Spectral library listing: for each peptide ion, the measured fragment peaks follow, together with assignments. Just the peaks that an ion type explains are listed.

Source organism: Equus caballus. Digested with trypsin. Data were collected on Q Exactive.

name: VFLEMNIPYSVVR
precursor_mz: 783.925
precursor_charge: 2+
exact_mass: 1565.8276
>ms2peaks
- 120.081  100.0 immonium F
- 720.405  93.5 y(6)
- 136.076  78.5 immonium Y
- 219.150  66.0 a(2)
- 247.144  62.0 b(2)
- 1078.572  31.9 y(9)
- 175.119  27.8 y(1)
- 243.134  22.4 int LE
- 1207.616  21.6 y(10)
- 947.530  20.2 y(8)
- 1320.692  19.1 y(11)
- 833.489  18.7 y(7)
- 228.135  16.1 int NI
- 261.160  15.6 int FL
- 215.140  15.0 int LE-CO
END
Estimated confidence: firm, 99%